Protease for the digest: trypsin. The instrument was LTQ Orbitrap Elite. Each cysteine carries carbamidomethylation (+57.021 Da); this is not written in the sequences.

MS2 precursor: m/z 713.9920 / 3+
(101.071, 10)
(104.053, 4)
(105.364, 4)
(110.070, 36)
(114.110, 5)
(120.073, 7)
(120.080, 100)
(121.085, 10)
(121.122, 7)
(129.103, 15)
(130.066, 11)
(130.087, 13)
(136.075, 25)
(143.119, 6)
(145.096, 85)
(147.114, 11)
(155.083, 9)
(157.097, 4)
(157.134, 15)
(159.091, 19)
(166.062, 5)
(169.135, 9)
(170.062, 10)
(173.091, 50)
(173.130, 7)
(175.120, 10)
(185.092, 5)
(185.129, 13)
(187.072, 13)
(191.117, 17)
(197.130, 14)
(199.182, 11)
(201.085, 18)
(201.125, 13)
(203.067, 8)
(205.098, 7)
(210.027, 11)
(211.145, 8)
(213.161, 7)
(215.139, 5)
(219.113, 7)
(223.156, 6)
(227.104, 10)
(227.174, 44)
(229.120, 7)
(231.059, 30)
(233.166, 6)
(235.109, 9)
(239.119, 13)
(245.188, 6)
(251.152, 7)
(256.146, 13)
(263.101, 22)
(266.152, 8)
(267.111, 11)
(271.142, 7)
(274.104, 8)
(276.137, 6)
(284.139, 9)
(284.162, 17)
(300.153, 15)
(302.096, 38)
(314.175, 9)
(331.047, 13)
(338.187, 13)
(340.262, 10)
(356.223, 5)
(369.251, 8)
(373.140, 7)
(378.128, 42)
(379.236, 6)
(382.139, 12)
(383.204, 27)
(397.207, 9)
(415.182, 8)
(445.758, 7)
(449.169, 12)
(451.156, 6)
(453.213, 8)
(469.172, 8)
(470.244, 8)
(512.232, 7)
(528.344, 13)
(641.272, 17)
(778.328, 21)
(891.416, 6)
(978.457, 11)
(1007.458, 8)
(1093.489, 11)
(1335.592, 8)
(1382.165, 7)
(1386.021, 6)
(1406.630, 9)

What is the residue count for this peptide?
19 amino acid residues.

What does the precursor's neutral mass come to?
Neutral mass: 2138.954 Da; formula: (m/z − 1.00728) × 3.

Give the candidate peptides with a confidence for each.
TAFDDALAELDSLHEDSYK [0.99]

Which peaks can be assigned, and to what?
120.080 imm. F, 145.096 a2, 173.091 b2, 378.128 internal FDD, 302.096 internal DDA, 110.070 imm. H, 136.075 imm. Y, 778.328 y6, 641.272 y5, 300.153 internal DAL, 129.103 y1-H2O, 130.087 y1-NH3, 147.114 y1, 978.457 y8, 1093.489 y9, 121.085 imm. F iso1, 397.207 y3, 155.083 b2-H2O, 1406.630 y12, 1335.592 y11, 415.182 internal DDAL, 512.232 y4, 891.416 y7

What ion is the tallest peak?
The signal at m/z 120.080 is annotated imm. F: the immonium ion of phenylalanine.

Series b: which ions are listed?
b2.

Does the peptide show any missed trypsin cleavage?
Missed cleavages: none.

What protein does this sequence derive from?
Tyrosine 3-monooxygenase/tryptophan 5-monooxygenase activation protein (CLF_100013, H2KNF5, Clonorchis sinensis), residues 206 to 224 (other genes whose proteins hold it: 1).